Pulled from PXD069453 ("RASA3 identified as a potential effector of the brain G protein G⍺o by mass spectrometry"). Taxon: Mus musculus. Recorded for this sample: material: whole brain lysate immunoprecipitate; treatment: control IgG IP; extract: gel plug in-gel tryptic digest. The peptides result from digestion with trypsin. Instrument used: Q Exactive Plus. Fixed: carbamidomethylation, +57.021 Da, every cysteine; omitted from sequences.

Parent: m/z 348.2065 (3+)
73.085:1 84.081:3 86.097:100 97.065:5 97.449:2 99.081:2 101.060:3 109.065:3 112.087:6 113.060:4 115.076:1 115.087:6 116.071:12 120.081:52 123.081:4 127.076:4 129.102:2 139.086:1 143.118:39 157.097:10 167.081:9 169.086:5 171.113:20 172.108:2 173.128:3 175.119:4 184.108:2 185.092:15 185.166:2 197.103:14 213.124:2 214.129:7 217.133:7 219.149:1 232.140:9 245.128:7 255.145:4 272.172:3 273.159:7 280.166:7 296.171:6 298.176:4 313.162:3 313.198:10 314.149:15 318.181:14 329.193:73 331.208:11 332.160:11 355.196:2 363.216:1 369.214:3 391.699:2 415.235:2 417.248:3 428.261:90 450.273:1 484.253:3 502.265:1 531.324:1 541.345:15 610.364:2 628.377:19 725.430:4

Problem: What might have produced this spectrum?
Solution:
1) AVFPSIVGRP, secure, 99%

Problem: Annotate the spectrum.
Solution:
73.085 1 ?
84.081 3 ?
86.097 100 immonium L/I
97.065 5 ?
97.449 2 ?
99.081 2 ?
101.060 3 ?
109.065 3 ?
112.087 6 immonium R-NH3
113.060 4 ?
115.076 1 ?
115.087 6 ?
116.071 12 y1
120.081 52 immonium F
123.081 4 ?
127.076 4 ?
129.102 2 internal VG-CO
139.086 1 ?
143.118 39 a2
157.097 10 internal VG
167.081 9 internal PS-H2O
169.086 5 ?
171.113 20 b2
172.108 2 ?
173.128 3 ?
175.119 4 ?
184.108 2 ?
185.092 15 internal PS
185.166 2 ?
197.103 14 ?
213.124 2 ?
214.129 7 internal GR
217.133 7 internal FP-CO
219.149 1 ?
232.140 9 ?
245.128 7 internal FP
255.145 4 y2-NH3
272.172 3 y2
273.159 7 ?
280.166 7 internal PSI-H2O
296.171 6 ?
298.176 4 internal PSI
313.162 3 ?
313.198 10 internal VGR
314.149 15 internal FPS-H2O
318.181 14 b3
329.193 73 y3
331.208 11 ?
332.160 11 internal FPS
355.196 2 ?
363.216 1 y7++
369.214 3 ?
391.699 2 ?
415.235 2 b4
417.248 3 ?
428.261 90 y4
450.273 1 ?
484.253 3 b5-H2O
502.265 1 b5
531.324 1 ?
541.345 15 y5
610.364 2 y6-H2O
628.377 19 y6
725.430 4 y7

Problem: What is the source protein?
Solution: Actin, cytoplasmic 2 (Actg1, P63260), residues 29 to 38; the same sequence is also encoded elsewhere (other genes: 7).

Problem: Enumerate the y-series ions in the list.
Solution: y1, y2, y3, y4, y5, y6 and y7.

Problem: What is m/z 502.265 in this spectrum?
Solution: m/z 502.265 corresponds to b5, i.e. the first 5 residues (AVFPS), charge 1+.

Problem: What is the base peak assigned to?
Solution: At m/z 86.097: immonium L/I, corresponding to the immonium ion of leucine or isoleucine.